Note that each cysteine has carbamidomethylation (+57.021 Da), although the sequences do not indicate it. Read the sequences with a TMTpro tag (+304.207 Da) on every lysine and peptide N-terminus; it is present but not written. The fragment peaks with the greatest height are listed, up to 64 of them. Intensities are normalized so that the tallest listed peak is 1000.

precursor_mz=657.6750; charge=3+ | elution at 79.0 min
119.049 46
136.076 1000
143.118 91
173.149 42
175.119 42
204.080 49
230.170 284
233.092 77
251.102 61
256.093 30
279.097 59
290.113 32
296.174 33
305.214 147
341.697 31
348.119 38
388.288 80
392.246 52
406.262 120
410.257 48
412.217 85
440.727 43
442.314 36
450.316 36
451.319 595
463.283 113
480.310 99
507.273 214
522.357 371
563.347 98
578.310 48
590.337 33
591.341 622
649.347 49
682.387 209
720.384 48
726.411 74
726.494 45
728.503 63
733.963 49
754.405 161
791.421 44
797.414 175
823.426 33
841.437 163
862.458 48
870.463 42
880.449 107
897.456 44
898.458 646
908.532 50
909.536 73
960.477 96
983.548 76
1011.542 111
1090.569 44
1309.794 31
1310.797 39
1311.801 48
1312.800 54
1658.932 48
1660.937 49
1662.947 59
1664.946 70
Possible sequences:
#1 TGQYSGIYDCAK (prob. 99%)
PTMs: only the fixed ones | Molecular formula: C74[13C]14H137N17[15N]4O27S | Precursor error: -1.7 ppm | Bond coverage: 11 of 11 | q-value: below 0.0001 | Taxon: Homo sapiens | Neutral mass: 1970.003 Da | Order not shown by the fragments: none
Identified fragments:
| m/z | ion |
|---|---|
| 136.076 | immonium Y |
| 233.092 | int. YS-H2O |
| 251.102 | int. YS |
| 279.097 | int. YD |
| 305.214 | whole tag |
| 341.697 | y3^2 |
| 406.262 | b1 |
| 451.319 | y1 |
| 463.283 | b2 |
| 522.357 | y2 |
| 563.347 | a3 |
| 591.341 | b3 |
| 682.387 | y3 |
| 726.411 | a4 |
| 754.405 | b4 |
| 797.414 | y4 |
| 823.426 | b5-H2O |
| 841.437 | b5 |
| 870.463 | a6 |
| 880.449 | b6-H2O |
| 898.458 | b6 |
| 960.477 | y5 |
| 983.548 | a7 |
| 1011.542 | b7 |

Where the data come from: The sample material stems from Homo sapiens. Protein digestion was performed with trypsin. Measured on Orbitrap Exploris 480 (HCD).